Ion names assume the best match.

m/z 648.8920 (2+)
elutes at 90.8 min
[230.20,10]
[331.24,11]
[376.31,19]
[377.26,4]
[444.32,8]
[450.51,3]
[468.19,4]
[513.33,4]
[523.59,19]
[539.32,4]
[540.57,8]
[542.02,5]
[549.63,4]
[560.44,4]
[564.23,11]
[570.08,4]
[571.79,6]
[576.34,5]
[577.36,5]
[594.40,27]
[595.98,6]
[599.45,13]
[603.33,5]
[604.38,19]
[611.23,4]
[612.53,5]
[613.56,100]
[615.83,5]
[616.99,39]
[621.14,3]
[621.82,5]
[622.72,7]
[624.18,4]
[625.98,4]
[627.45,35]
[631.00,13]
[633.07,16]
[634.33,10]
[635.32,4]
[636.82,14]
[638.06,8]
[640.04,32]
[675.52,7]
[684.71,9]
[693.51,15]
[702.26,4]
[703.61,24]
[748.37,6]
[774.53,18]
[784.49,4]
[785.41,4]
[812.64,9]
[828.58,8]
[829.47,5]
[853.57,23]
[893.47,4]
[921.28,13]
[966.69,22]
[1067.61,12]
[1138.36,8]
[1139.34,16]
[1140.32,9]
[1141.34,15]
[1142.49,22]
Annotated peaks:
m/z 376.31: y1
m/z 523.59: y2
m/z 594.40: y3
m/z 693.51: y4
m/z 853.57: y5
m/z 966.69: y6
m/z 331.24: b1
m/z 444.32: b2
m/z 604.38: b3
m/z 774.53: b5
m/z 577.36: y3-NH3
m/z 640.04: prec-H2O 2+
m/z 377.26: y1 isotope
Interpretation: [TMT6plex]-TLC[Carbamidomethyl]VAFK[TMT6plex] (confidence 99%)
Modifications: a TMT 6/10/11-plex tag on the N-terminus, carbamidomethylation on C3 and a TMT 6/10/11-plex tag on K7
Molecular formula: C54[13C]8H103N11[15N]2O14S
Theoretical neutral mass: 1295.7677 Da
Precursor error: +1.3 ppm
Matched intensity: 29%
Bond coverage: 6 of 6
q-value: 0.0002
Protein: Phospholipid-transporting ATPase IG (ATP11C, Q8NB49)
Residues: 598-604
Protein's organism: Homo sapiens
Precursor neutral mass: 1295.769 Da

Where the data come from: The sample comes from Homo sapiens. Recorded for this sample: run type: fraction series; material: hiPSC-derived pancreatic endocrine cells and adult pancreatic islets (mixed in TMT pool); extract: basic pH reversed-phase peptide fraction. The digesting enzyme was trypsin. Run on Orbitrap Fusion, fragmented with CID. Expect fragment mass errors of up to 0.5 m/z.